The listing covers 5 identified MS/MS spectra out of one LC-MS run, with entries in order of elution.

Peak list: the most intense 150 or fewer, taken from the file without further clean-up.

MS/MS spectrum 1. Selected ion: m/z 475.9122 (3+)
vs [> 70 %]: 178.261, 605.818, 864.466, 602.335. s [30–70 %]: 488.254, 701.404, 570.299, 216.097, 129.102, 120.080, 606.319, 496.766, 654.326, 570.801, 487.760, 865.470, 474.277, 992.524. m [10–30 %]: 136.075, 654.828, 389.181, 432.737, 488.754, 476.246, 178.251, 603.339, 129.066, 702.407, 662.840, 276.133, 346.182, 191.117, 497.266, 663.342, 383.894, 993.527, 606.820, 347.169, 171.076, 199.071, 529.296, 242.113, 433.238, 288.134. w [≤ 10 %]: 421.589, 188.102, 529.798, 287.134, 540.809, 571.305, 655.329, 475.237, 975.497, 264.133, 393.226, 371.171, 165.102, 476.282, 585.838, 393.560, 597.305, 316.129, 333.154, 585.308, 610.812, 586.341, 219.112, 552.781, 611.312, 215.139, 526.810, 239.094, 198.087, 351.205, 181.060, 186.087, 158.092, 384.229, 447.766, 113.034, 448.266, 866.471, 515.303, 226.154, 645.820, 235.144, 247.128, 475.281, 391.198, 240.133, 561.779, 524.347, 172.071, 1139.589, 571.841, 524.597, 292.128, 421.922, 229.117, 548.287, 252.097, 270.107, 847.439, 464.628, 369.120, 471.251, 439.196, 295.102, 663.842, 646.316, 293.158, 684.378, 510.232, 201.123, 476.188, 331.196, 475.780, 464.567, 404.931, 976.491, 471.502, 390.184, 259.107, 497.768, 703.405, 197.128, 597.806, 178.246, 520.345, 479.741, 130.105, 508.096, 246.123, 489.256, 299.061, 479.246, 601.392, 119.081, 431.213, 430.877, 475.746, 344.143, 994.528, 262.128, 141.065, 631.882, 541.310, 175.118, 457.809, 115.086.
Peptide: TNAFQYVQKNRG 0.99
Fragment matches: 605.82 (y10++), 864.47 (y7), 602.34 (y5), 488.25 (y8-NH3++), 701.40 (y6), 570.30 (y9++), 216.10 (b2), 120.08 (immonium F), 606.32 (y10++ isotope), 496.77 (y8++), 654.33 (y11-NH3++), 570.80 (y9++ isotope), 865.47 (y7 isotope), 474.28 (y4), 992.52 (y8), 136.08 (immonium Y), 654.83 (y11-NH3++ isotope), 432.74 (y7++), 488.75 (y8-NH3++ isotope), 603.34 (y5 isotope), 702.41 (y6 isotope), 662.84 (y11++), 276.13 (internal-FQ), 346.18 (y3), 191.12 (internal-AF-CO), 497.27 (y8++ isotope), 663.34 (y11++ isotope), 993.53 (y8 isotope), 606.82 (y10++ 2nd isotope), 347.17 (internal-AFQ), 199.07 (b2-NH3), 433.24 (y7++ isotope), 188.10 (a2), 287.13 (b3), 571.31 (y9++ 2nd isotope), 655.33 (y11-NH3++ 2nd isotope), 975.50 (y8-NH3), 264.13 (internal-QY-CO), 597.31 (y10-NH3++), 333.15 (internal-NAF), 585.31 (y5-NH3), 219.11 (internal-AF), 198.09 (b2-H2O), 351.21 (y6++), 186.09 (internal-NA), 158.09 (internal-NA-CO), 866.47 (y7 2nd isotope), 475.28 (y4 isotope), 391.20 (internal-QYV), 1139.59 (y9), 292.13 (internal-QY), 270.11 (b3-NH3), 847.44 (y7-NH3), 439.20 (internal-FQY), 663.84 (y11++ 2nd isotope), 293.16 (y5-NH3++), 684.38 (y6-NH3), 510.23 (internal-AFQY), 497.77 (y8++ 2nd isotope), 703.41 (y6 2nd isotope), 597.81 (y10-NH3++ isotope), 489.26 (y8-NH3++ 2nd isotope), 994.53 (y8 2nd isotope)

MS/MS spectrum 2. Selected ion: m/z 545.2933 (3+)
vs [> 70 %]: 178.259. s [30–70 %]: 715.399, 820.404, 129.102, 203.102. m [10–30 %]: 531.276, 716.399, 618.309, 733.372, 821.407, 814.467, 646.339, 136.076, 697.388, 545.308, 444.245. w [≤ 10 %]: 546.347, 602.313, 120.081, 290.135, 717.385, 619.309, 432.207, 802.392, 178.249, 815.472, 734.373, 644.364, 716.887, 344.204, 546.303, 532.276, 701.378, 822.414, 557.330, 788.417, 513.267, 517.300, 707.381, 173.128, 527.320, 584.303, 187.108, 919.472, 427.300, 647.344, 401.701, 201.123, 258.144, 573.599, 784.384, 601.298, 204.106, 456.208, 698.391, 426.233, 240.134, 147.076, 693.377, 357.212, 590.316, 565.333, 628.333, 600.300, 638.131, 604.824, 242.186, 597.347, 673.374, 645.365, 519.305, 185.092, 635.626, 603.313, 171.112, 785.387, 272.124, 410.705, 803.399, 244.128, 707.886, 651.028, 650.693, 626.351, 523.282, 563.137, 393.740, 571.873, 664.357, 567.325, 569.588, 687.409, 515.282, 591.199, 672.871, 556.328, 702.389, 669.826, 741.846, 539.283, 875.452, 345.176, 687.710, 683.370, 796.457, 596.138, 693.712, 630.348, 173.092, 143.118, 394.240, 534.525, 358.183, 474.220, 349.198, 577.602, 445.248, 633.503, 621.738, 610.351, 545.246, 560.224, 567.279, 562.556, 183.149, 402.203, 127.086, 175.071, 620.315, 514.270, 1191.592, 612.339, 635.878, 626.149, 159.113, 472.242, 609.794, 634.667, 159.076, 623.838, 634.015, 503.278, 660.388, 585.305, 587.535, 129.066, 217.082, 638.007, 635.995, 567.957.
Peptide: IKDSISAVSSEKVSPS 0.99
Fragment matches: 715.40 (b7), 820.40 (y8), 203.10 (y2), 716.40 (b7 isotope), 733.37 (y7), 821.41 (y8 isotope), 814.47 (b8), 646.34 (y6), 697.39 (b7-H2O), 444.25 (b4), 290.14 (y3), 432.21 (internal-SSEK), 802.39 (y8-H2O), 815.47 (b8 isotope), 734.37 (y7 isotope), 644.36 (b6), 822.41 (y8 2nd isotope), 557.33 (b5), 517.30 (y5), 707.38 (b14-H2O++), 173.13 (internal-SI-CO), 187.11 (internal-VS), 919.47 (y9), 647.34 (y6 isotope), 401.70 (y8-H2O++), 201.12 (internal-SI), 258.14 (internal-EK), 204.11 (y2 isotope), 698.39 (b7-H2O isotope), 426.23 (b4-H2O), 240.13 (internal-EK-H2O), 147.08 (internal-SS-CO), 357.21 (b3), 628.33 (y6-H2O), 242.19 (b2), 673.37 (b13++ isotope), 645.37 (b6 isotope), 185.09 (y2-H2O), 171.11 (internal-AV), 272.12 (y3-H2O), 410.71 (y8++), 803.40 (y8-H2O isotope), 244.13 (internal-KD), 707.89 (b14-H2O++ isotope), 626.35 (b6-H2O), 664.36 (b13-NH3++), 672.87 (b13++), 345.18 (internal-SEK), 796.46 (b8-H2O), 143.12 (internal-AV-CO), 358.18 (y7-H2O++), 349.20 (b7-H2O++), 445.25 (b4 isotope), 402.20 (y8-H2O++ isotope), 175.07 (internal-SS), 159.11 (internal-VS-CO), 159.08 (internal-SA), 217.08 (internal-SE)

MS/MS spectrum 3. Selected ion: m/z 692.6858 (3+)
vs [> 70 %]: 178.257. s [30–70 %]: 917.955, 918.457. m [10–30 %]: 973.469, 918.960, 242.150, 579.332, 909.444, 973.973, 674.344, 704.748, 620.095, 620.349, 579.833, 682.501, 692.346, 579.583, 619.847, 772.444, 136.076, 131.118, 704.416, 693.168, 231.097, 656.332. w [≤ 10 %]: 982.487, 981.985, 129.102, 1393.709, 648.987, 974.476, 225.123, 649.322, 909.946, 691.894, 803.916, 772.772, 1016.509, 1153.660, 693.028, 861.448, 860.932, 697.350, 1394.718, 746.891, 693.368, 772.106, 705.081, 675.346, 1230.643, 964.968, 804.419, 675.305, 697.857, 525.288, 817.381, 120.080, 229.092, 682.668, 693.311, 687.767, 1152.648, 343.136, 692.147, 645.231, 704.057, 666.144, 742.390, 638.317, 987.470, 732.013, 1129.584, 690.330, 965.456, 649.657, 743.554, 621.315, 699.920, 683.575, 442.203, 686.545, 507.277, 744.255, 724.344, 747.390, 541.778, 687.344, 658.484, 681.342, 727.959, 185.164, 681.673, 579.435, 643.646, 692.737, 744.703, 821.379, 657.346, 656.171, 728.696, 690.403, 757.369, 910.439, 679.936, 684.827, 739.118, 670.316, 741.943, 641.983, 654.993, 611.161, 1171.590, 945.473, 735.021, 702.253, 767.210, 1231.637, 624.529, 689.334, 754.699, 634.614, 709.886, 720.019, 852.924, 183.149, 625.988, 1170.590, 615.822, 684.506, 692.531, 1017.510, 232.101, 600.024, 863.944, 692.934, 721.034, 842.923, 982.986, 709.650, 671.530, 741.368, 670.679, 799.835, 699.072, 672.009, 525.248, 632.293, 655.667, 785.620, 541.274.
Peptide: LQNNNVYTIAKRNVEGQD 0.99
Fragment matches: 917.96 (y16++), 918.46 (y16++ isotope), 973.47 (y17-NH3++), 918.96 (y16++ 2nd isotope), 242.15 (b2), 909.44 (y16-NH3++), 973.97 (y17-NH3++ isotope), 136.08 (immonium Y), 982.49 (y17++ isotope), 981.99 (y17++), 1393.71 (y12), 974.48 (y17-NH3++ 2nd isotope), 225.12 (b2-NH3), 909.95 (y16-NH3++ isotope), 803.92 (y14++), 1016.51 (y9), 860.93 (y15++), 697.35 (y12++), 1394.72 (y12 isotope), 746.89 (y13++), 1230.64 (y11), 804.42 (y14++ isotope), 697.86 (y12++ isotope), 817.38 (y7), 343.14 (internal-NNN), 1129.58 (y10), 442.20 (internal-NNNV), 747.39 (y13++ isotope), 654.99 (y17+++), 945.47 (y8), 1231.64 (y11 isotope), 615.82 (y11++), 1017.51 (y9 isotope), 982.99 (y17++ 2nd isotope)

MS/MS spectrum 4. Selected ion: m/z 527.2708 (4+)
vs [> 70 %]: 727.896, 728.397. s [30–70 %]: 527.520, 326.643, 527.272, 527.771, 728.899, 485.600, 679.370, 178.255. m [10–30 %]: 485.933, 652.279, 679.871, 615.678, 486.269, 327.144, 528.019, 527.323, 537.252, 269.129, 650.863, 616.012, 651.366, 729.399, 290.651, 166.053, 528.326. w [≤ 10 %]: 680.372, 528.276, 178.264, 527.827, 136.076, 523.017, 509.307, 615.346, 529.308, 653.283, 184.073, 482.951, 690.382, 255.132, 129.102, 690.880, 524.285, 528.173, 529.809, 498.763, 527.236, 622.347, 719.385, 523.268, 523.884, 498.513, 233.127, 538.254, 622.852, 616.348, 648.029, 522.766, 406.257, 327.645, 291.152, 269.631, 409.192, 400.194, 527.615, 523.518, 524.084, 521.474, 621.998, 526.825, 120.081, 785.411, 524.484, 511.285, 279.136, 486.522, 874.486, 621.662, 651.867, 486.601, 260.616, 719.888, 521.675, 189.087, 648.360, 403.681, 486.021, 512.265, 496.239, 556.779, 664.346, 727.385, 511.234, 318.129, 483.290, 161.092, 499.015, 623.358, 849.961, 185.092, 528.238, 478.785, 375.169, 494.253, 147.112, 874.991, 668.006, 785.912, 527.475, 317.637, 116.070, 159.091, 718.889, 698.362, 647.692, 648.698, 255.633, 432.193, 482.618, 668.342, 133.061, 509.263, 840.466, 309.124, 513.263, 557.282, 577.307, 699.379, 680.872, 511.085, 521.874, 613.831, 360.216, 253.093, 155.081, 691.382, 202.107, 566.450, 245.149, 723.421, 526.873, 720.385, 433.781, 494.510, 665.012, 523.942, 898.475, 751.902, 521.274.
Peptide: DQRHDPGGWTVIQRRLDG 0.99
Fragment matches: 727.90 (y13++), 728.40 (y13++ isotope), 527.52 (p++++ isotope), 326.64 (b5++), 527.27 (p++++), 527.77 (p++++ 2nd isotope), 728.90 (y13++ 2nd isotope), 485.60 (y13+++), 679.37 (y12++), 485.93 (y13+++ isotope), 652.28 (b5), 679.87 (y12++ isotope), 486.27 (y13+++ 2nd isotope), 327.14 (b5++ isotope), 528.02 (p++++ 3rd isotope), 537.25 (b4), 269.13 (b4++), 650.86 (y11++), 651.37 (y11++ isotope), 729.40 (y13++ 3rd isotope), 680.37 (y12++ 2nd isotope), 523.02 (p-NH3++++), 529.31 (y9++), 653.28 (b5 isotope), 529.81 (y9++ isotope), 498.76 (y17++++ isotope), 622.35 (y10++), 719.39 (y13-NH3++), 523.27 (p-NH3++++ isotope), 498.51 (y17++++), 538.25 (b4 isotope), 622.85 (y10++ isotope), 522.77 (p-H2O++++), 327.65 (b5++ 2nd isotope), 269.63 (b4++ isotope), 409.19 (internal-RHD), 400.19 (b3), 523.52 (p-NH3++++ 2nd isotope), 622.00 (y16+++ isotope), 785.41 (y14++), 621.66 (y16+++), 651.87 (y11++ 2nd isotope), 486.60 (y13+++ 3rd isotope), 260.62 (b4-NH3++), 719.89 (y13-NH3++ isotope), 403.68 (b7++), 664.35 (y17+++), 727.39 (y6-NH3), 318.13 (b5-NH3++), 499.02 (y17++++ 2nd isotope), 623.36 (y10++ 2nd isotope), 478.79 (y8++), 375.17 (b6++), 785.91 (y14++ isotope), 317.64 (b5-H2O++), 159.09 (immonium W), 718.89 (y13-H2O++), 432.19 (b8++), 840.47 (y7-NH3), 680.87 (y12++ 3rd isotope), 613.83 (y10-NH3++), 253.09 (internal-HD), 155.08 (internal-PG), 720.39 (y13-NH3++ 2nd isotope), 523.94 (y14+++)

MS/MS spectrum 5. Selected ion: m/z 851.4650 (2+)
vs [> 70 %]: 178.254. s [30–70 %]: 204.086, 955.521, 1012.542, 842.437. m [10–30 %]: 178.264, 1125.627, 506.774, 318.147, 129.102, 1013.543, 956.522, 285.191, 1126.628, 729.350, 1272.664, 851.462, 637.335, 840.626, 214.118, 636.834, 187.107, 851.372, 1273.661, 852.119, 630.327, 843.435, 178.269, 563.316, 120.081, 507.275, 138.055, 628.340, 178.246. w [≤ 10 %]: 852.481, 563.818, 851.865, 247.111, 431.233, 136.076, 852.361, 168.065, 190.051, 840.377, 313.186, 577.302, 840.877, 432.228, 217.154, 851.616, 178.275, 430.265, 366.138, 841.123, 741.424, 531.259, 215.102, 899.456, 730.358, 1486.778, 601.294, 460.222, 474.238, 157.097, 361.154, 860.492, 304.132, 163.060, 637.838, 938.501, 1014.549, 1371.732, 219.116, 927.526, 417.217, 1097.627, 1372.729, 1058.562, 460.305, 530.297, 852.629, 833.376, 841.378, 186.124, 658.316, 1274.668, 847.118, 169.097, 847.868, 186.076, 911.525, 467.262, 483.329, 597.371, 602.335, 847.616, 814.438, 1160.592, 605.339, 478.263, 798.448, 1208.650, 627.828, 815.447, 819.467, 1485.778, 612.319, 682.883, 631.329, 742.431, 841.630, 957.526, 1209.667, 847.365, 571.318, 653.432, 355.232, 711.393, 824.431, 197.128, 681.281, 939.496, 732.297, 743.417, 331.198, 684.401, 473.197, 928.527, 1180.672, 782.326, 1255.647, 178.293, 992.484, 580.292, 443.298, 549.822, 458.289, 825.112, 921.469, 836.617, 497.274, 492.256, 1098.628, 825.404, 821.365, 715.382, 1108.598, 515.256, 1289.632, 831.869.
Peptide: DVGSNKGAIIGLM[+15.9949]VGGVV 0.99
Fragment matches: 955.52 (b10), 1012.54 (b11), 842.44 (b9), 1125.63 (b12), 506.77 (b11++), 318.15 (internal-GLM[+15.9949]), 1013.54 (b11 isotope), 956.52 (b10 isotope), 1126.63 (b12 isotope), 729.35 (b8), 1272.66 (b13), 851.46 (p++), 637.34 (b13++ isotope), 214.12 (internal-VGG), 636.83 (b13++), 187.11 (a2), 1273.66 (b13 isotope), 843.44 (b9 isotope), 563.32 (b12++), 507.28 (b11++ isotope), 563.82 (b12++ isotope), 431.23 (internal-IGLM[+15.9949]), 313.19 (y4-H2O), 577.30 (y6), 217.15 (y2), 430.27 (y5), 215.10 (b2), 730.36 (b8 isotope), 601.29 (b6), 361.15 (internal-M[+15.9949]VGG), 860.49 (y9), 304.13 (internal-M[+15.9949]VG), 637.84 (b13++ 2nd isotope), 938.50 (b10-NH3), 1014.55 (b11 2nd isotope), 1371.73 (b14), 927.53 (a10), 417.22 (internal-GLM[+15.9949]V), 1097.63 (a12), 1372.73 (b14 isotope), 658.32 (b7), 1274.67 (b13 2nd isotope), 814.44 (a9), 478.26 (b10++), 627.83 (b13-H2O++), 815.45 (a9 isotope), 819.47 (p-CH4SO++), 1485.78 (b16), 957.53 (b10 2nd isotope), 355.23 (internal-GAII), 824.43 (b9-H2O), 939.50 (b10-NH3 isotope), 331.20 (y4), 473.20 (b5), 928.53 (a10 isotope), 1098.63 (a12 isotope), 825.40 (b9-NH3), 1108.60 (b12-NH3)

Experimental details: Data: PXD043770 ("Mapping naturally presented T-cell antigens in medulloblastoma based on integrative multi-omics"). The sample is from Homo sapiens. Recorded for this sample: material: brain tumor tissue; clinical group: medulloblastoma; extract: HLA class II immunoprecipitation (Tü39 and L243). Protease digestion: not performed. Instrument used: Orbitrap Fusion Lumos. Fragmentation used: HCD.